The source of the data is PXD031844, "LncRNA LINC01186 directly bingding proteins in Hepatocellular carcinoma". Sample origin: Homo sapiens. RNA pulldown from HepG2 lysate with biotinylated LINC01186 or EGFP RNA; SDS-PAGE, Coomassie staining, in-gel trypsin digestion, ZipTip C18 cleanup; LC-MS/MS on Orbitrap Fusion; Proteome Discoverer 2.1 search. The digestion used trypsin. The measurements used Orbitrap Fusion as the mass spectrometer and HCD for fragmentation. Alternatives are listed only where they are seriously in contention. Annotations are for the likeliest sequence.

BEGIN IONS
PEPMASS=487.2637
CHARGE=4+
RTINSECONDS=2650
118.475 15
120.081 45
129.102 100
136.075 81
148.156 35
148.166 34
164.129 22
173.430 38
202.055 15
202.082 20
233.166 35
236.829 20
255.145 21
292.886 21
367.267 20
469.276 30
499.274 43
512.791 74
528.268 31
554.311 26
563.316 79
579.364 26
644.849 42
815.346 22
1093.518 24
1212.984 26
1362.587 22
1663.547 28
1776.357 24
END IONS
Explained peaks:
579.36,y5
469.28,y8++ +MAR
512.79,y9++ +S
563.32,y10++ +T
644.85,y11++ +Y
202.08,b2 +SN
255.15,y2-NH3
554.31,y10-H2O++
136.08,immonium Y
Proposed peptide: SNQKSLYTSMARPPLPR (strong, 90%)
Precursor mass error: +2.7 ppm | Bond coverage: 6 of 16 | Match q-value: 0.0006 | Organism: Homo sapiens | Stretches of unproven order: S1-N2, Q3-L6, M10-R12, P13-R17